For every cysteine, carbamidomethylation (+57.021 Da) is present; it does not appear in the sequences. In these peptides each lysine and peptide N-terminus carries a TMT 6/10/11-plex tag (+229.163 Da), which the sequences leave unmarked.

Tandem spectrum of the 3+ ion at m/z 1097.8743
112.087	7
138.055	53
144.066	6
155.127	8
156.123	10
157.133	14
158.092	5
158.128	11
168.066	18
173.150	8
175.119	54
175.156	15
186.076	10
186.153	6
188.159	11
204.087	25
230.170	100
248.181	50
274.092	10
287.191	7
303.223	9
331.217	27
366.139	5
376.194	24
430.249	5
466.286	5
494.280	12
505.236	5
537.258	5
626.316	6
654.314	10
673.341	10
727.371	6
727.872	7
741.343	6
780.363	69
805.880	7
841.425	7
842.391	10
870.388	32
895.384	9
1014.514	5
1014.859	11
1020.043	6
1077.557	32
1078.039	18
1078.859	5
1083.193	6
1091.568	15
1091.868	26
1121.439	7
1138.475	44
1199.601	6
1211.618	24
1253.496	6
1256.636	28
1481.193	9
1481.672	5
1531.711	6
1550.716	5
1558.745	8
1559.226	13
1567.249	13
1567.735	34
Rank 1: TYCSEPEKVEKDNEDFQESNR
ID confidence: 99%
Lower-ranked matches: none
Bonds covered: 14 of 20; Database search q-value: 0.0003; Source protein: ferroxidase (CP, A0A3Q1NJB1); Neutral mass: 3290.601 Da; Order not shown by the fragments: P6-K8, V9-E10, N13-E14, F16-Q17, S19-N20
Peak assignments:
112.087	7 (immonium R-NH3)
138.055	53 (?)
144.066	6 (?)
155.127	8 (?)
156.123	10 (?)
157.133	14 (?)
158.092	5 (y_1-NH3)
158.128	11 (?)
168.066	18 (?)
173.150	8 (?)
175.119	54 (y_1)
175.156	15 (?)
186.076	10 (?)
186.153	6 (?)
188.159	11 (?)
204.087	25 (?)
230.170	100 (intact tag)
248.181	50 (?)
274.092	10 (?)
287.191	7 (?)
303.223	9 (a_1)
331.217	27 (b_1)
366.139	5 (?)
376.194	24 (y_3)
430.249	5 (?)
466.286	5 (a_2)
494.280	12 (b_2)
505.236	5 (y_4)
537.258	5 (?)
626.316	6 (a_3)
654.314	10 (b_3)
673.341	10 (?)
727.371	6 (b_8^2)
727.872	7 (b_8^2 isotope)
741.343	6 (b_4)
780.363	69 (y_6)
805.880	7 (y_11^2)
841.425	7 (b_10^2)
842.391	10 (a_5)
870.388	32 (b_5)
895.384	9 (y_7)
1014.514	5 (?)
1014.859	11 (?)
1020.043	6 (b_11^2)
1077.557	32 (b_12^2)
1078.039	18 (?)
1078.859	5 (?)
1083.193	6 (?)
1091.568	15 (?)
1091.868	26 (parent-H2O^3)
1121.439	7 (y_9-NH3)
1138.475	44 (y_9)
1199.601	6 (?)
1211.618	24 (y_16^2)
1253.496	6 (y_10)
1256.636	28 (b_15^2)
1481.193	9 (y_20^2)
1481.672	5 (?)
1531.711	6 (?)
1550.716	5 (b_20-NH3^2)
1558.745	8 (?)
1559.226	13 (b_20^2)
1567.249	13 (?)
1567.735	34 (?)

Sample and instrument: The sample material stems from Bos taurus. Sample details: material: serum. The proteins had been digested by trypsin. The mass spectrometer was Q Exactive.